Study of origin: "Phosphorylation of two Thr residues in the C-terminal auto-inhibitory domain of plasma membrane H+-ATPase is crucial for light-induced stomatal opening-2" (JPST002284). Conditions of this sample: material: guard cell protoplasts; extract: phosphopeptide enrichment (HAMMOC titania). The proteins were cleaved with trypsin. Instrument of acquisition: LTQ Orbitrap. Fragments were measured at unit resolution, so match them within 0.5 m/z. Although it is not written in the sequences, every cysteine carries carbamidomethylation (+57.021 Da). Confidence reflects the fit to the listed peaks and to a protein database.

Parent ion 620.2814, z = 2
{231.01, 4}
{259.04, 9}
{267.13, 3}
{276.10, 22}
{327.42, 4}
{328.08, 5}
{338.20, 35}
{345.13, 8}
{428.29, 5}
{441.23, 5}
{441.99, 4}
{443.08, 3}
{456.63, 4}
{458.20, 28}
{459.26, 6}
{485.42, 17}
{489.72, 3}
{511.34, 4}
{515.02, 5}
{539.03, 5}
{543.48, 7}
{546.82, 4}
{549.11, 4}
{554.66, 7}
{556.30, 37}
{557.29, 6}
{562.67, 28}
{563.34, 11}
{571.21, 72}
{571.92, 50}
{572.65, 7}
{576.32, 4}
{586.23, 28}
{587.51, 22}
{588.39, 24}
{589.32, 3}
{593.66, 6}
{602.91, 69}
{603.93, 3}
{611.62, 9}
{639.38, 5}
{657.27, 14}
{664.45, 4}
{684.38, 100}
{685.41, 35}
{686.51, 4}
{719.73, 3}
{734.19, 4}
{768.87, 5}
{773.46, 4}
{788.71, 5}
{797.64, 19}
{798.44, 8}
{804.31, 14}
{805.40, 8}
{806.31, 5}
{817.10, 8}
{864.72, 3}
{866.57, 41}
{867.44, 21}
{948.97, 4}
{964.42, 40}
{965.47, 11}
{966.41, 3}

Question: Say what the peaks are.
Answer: 338.20 [y2], 485.42 [y3], 684.38 [y6], 797.64 [y7], 964.42 [y8], 276.10 [b2], 866.57 [y8-H3PO4], 259.04 [b2-NH3], 345.13 [b3-H3PO4], 458.20 [b4-H3PO4], 586.23 [b6-H3PO4], 657.27 [b7-H3PO4], 804.31 [b8-H3PO4], 556.30 [y4 or b4], 571.21 [prec-H3PO4^2], 611.62 [prec-H2O^2], 459.26 [b4-H3PO4 13C], 685.41 [y6 13C], 798.44 [y7 13C], 805.40 [b8-H3PO4 13C], 867.44 [y8-H3PO4 13C], 965.47 [y8 13C]

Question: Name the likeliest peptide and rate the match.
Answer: FQS[Phospho]LGAAFYR, 99%

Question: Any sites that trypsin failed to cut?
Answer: There are none.

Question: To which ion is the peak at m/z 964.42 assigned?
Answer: At m/z 964.42: y8, corresponding to the last 8 residues (SLGAAFYR), charge 1+.

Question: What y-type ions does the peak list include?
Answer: y2, y3, y6, y7 and y8.

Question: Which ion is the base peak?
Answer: m/z 684.38 represents y6, namely the last 6 residues (GAAFYR), charge 1+.